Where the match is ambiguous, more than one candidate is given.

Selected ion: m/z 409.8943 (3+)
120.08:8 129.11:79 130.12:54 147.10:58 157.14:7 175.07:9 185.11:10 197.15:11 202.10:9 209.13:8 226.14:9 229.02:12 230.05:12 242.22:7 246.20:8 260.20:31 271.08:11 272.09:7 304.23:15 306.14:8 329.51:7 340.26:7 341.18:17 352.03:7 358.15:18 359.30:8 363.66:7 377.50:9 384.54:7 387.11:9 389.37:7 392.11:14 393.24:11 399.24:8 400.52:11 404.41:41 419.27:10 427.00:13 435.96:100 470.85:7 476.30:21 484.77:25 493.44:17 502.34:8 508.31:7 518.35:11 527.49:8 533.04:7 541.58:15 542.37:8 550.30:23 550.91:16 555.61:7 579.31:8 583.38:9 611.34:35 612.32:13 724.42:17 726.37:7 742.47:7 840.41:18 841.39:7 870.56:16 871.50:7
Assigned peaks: 147.10 is y1 +K | 260.20 is y2 +L | 389.37 is y3 +E | 502.34 is y4 +L | 387.11 is y6++ +DR | 870.56 is y7 +P | 435.96 is y7++ | 493.44 is y8++ +D | 550.30 is y9++ +N | 358.15 is b3 +KND | 726.37 is b6 +PDR | 363.66 is b6++ | 129.11 is y1-H2O | 242.22 is y2-H2O | 226.14 is b2-NH3 | 340.26 is b3-H2O | 341.18 is b3-NH3 | 541.58 is b9++ or y9-H2O++ | 871.50 is y7 13C
Putative peptide: KNDPDRLELK
Assignment confidence: high, 99%
Precursor mass error: -0.7 ppm
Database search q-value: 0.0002
Source protein: Large ribosomal subunit protein bL33 (rpmG, B8I5B2)
Residues: 24-33

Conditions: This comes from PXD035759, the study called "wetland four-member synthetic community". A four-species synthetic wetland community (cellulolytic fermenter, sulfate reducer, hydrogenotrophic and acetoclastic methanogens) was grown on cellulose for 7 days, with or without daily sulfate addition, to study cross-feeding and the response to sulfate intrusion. Sample details: organism: Ruminiclostridium cellulolyticum + Desulfovibrio vulgaris + Methanospirillum hungatei + Methanosaeta concilii; strain: H10 + Hildenborough + JF-1 + GP6; material: cells (quad-culture cell pellet); medium: modified VM medium with 10 g/L cellulose. The peptides come from proteins digested with trypsin. The instrument was LTQ Orbitrap Elite, and the fragmentation method was HCD. Fragment tolerance: 0.5 m/z.